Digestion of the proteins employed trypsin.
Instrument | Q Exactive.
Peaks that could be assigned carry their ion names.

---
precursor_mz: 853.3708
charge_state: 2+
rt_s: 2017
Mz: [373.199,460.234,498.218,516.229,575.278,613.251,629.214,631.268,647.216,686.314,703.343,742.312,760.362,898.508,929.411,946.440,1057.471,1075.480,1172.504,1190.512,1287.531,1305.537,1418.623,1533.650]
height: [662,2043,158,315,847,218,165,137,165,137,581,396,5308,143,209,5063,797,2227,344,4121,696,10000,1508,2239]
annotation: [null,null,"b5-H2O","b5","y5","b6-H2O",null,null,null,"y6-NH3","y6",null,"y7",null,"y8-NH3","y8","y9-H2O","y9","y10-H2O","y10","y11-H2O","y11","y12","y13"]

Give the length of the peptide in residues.
Its length is 15 residues.

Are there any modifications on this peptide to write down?
No.

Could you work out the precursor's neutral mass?
1704.727 Da [(m/z − 1.00728) × 2].

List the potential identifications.
ATDIDDEWGQDGVER
Match confidence: confident

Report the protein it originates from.
Probable plastid-lipid-associated protein 1, chloroplastic (PAP1, O81439), residues 56 to 70; it is shared, with other genes numbering 2.

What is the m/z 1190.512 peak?
The m/z 1190.512 peak is y10, meaning the last 10 residues (DEWGQDGVER), charge 1+.

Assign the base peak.
The peak at m/z 1305.537 is y11: the last 11 residues (DDEWGQDGVER), charge 1+.

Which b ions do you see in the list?
b5.